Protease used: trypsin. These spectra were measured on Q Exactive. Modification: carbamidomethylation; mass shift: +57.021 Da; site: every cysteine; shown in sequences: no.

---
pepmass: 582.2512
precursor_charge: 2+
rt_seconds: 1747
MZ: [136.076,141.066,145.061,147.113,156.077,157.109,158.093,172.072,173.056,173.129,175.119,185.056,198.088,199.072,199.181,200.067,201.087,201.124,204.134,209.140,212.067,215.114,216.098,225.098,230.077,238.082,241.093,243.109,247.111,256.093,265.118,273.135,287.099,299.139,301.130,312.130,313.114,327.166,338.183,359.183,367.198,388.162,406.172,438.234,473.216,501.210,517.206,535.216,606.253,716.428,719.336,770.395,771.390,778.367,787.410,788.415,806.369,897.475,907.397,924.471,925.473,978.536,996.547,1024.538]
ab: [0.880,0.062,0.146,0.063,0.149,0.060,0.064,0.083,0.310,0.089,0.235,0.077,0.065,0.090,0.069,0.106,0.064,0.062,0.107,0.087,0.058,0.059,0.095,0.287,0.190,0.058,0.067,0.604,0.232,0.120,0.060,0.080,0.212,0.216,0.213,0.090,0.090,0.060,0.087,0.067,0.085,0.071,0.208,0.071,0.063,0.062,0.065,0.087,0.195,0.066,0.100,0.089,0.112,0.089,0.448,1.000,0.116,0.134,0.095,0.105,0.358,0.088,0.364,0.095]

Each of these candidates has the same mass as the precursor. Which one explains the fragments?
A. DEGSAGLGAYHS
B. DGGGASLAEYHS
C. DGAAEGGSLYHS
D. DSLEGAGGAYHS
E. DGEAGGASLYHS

Answer: B

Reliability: 0.99
Fragment annotation: 136.076 -> imm Y; 145.061 -> a(2); 172.072 -> GGG internal; 173.056 -> b(2); 198.088 -> GAS-H2O internal; 212.067 -> b(3)-H2O; 216.098 -> GAS internal; 225.098 -> y(2)-H2O; 230.077 -> b(3); 243.109 -> y(2); 287.099 -> b(4); 388.162 -> y(3)-H2O; 406.172 -> y(3); 501.210 -> AEYH internal; 517.206 -> y(4)-H2O; 535.216 -> y(4); 606.253 -> y(5); 719.336 -> y(6); 806.369 -> y(7)